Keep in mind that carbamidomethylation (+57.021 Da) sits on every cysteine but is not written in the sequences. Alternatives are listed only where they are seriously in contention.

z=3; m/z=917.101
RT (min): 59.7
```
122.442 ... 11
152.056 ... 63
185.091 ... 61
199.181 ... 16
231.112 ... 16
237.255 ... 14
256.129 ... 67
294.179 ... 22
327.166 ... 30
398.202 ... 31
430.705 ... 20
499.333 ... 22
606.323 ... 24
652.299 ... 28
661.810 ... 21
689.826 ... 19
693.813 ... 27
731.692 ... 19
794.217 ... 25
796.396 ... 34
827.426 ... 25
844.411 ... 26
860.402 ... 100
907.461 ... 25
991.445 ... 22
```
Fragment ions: [(860.402, "y(7)"), (652.299, "y(12)++"), (693.813, "y(13)-H3PO4++"), (991.445, "y(8)"), (430.705, "y(7)++"), (199.181, "a(2)")]
Leading candidate: LLQETELVEPLT(ph)PSGAMPNQAQM(ox)R (confidence 55%)

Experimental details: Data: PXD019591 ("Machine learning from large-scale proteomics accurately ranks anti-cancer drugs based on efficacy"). The sample was prepared from Homo sapiens. Experimental condition: material: cancer cell line. Proteins were cut into peptides with trypsin. Instrument used: Q Exactive Plus.